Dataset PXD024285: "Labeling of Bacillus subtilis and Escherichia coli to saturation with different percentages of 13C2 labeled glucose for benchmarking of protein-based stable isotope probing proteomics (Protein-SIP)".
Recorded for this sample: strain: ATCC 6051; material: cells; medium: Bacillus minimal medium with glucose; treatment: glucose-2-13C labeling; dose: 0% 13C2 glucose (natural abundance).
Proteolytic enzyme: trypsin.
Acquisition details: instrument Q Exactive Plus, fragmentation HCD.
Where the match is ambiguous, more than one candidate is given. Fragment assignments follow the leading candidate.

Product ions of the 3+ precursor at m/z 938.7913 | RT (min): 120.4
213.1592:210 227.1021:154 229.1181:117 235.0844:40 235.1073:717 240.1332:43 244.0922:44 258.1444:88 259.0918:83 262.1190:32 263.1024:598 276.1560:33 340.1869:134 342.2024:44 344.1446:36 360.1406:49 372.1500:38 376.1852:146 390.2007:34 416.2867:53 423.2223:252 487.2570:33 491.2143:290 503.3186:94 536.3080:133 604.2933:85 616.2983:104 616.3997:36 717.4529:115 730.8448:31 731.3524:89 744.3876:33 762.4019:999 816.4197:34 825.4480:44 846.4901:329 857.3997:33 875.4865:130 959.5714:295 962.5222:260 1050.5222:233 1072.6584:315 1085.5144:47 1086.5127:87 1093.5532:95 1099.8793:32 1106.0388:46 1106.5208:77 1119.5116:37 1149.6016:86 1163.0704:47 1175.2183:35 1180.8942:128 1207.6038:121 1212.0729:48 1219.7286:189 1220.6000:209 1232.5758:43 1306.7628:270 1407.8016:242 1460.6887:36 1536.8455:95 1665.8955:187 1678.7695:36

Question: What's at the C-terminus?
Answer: Lysine, i.e. K.

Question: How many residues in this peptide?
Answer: Its length is 23 residues.

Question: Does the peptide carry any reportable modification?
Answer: Modifications to report: none.

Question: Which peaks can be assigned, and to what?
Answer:
762.4019: y6
235.1073: a2
263.1024: b2
491.2143: b4
962.5222: y8
423.2223: y3
227.1021: internal PE
376.1852: b3
340.1869: internal IPE
536.3080: y4
875.4865: y7
1207.6038: y10
229.1181: internal ID
616.2983: internal PEIFE
1093.5532: y9
258.1444: y2-H2O
604.2933: b5
1106.0388: y18²⁺
342.2024: internal IDI
244.0922: internal DQ
372.1500: internal DQQ
344.1446: internal DID
1460.6887: b12
390.2007: internal EIF
744.3876: y6-H2O
276.1560: y2
487.2570: internal PEIF
262.1190: internal FN
730.8448: b12²⁺

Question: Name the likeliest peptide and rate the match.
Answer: DFIDIDQQIEKDFNMSIPEIFEK, firm

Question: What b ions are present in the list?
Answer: b2, b3, b4, b5 and b12.

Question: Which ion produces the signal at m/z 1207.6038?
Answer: The signal at m/z 1207.6038 corresponds to y10, namely the last 10 residues (NMSIPEIFEK), charge 1+.

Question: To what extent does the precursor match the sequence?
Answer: Theory gives m/z 938.7896; the error is then +1.8 ppm.